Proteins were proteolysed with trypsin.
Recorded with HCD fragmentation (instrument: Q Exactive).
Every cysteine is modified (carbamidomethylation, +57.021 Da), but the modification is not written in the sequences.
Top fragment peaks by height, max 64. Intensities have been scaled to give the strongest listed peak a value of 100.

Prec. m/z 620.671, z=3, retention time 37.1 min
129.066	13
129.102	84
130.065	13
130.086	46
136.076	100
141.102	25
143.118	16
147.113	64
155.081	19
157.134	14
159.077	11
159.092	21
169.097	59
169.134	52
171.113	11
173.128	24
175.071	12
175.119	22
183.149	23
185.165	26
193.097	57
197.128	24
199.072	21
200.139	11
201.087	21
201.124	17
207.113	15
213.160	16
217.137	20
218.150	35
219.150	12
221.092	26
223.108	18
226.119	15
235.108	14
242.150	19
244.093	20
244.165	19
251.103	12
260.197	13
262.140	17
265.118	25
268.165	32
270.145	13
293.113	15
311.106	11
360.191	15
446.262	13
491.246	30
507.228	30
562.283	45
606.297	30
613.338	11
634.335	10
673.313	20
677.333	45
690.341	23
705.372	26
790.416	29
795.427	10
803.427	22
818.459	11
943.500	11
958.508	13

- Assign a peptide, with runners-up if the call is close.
  PVYM[Oxidation]VAIPAVIQAGSEAK
Confidence: 0.99
Next best: none

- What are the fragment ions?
  147.113: y1, 218.150: y2, 491.246: y5, 562.283: y6, 690.341: y7, 803.427: y8, 197.128: b2, 360.191: b3, 507.228: b4, 606.297: b5, 677.333: b6, 790.416: b7, 958.508: b9, 129.102: y1-H2O, 130.086: y1-NH3, 200.139: y2-H2O, 201.124: y2-NH3, 673.313: y7-NH3, 613.338: b6-CH4SO, 169.134: a2, 129.066: int(AG), 141.102: int(PA-CO), 143.118: int(VA-CO), 169.097: int(PA), 171.113: int(VA), 185.165: int(VI-CO), 201.087: int(EA), 213.160: int(VI), 242.150: int(IQ), 268.165: int(PAV), 311.106: int(YM[Oxidation]), 136.076: imm(Y)